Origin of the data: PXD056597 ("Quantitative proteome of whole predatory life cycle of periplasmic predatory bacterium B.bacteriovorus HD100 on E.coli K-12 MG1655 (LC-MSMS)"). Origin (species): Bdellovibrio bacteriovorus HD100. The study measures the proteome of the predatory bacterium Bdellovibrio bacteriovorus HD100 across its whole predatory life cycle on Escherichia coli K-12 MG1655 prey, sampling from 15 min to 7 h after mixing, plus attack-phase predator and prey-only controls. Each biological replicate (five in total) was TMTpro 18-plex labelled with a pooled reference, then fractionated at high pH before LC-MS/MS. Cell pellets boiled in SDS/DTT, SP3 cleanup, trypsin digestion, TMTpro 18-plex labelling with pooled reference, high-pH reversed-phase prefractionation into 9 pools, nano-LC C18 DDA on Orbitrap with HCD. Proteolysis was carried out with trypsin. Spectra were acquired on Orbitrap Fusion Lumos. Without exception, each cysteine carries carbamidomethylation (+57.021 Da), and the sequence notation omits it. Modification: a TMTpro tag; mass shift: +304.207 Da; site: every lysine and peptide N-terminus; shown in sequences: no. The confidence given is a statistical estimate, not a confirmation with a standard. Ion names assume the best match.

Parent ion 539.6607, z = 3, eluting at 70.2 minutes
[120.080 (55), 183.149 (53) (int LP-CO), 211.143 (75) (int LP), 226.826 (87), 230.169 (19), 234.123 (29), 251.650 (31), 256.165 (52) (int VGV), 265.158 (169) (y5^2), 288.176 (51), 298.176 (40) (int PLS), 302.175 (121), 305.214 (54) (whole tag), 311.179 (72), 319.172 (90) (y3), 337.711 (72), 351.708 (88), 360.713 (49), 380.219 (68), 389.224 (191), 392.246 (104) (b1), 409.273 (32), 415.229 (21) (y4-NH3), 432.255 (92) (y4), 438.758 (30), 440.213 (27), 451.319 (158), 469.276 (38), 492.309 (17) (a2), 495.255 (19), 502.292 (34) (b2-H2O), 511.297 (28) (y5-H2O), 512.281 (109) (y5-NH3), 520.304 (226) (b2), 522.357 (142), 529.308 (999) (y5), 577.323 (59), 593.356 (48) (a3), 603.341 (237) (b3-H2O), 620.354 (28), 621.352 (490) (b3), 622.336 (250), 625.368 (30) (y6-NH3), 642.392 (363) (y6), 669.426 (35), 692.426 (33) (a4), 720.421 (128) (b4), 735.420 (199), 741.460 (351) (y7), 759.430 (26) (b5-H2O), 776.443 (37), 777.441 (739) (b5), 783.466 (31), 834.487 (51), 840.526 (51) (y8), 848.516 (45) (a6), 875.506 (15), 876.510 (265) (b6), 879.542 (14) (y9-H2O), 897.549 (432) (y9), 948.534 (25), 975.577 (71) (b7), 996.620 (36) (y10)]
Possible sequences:
  SQTVGVVLPLSGR (0.99)
PTMs: only the fixed ones
Elemental formula: C65[13C]7H126N18[15N]2O21
Calculated monoisotopic mass: 1615.9582 Da
Error: +1.3 ppm
Intensity explained: 72%
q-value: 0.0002
Source protein: Branched-chain amino acid transport system substrate-binding protein (livJ, Q6MGQ1)
Species: Bdellovibrio bacteriovorus
Precursor neutral mass: 1615.960 Da
Residues the ladder does not order: S11-R13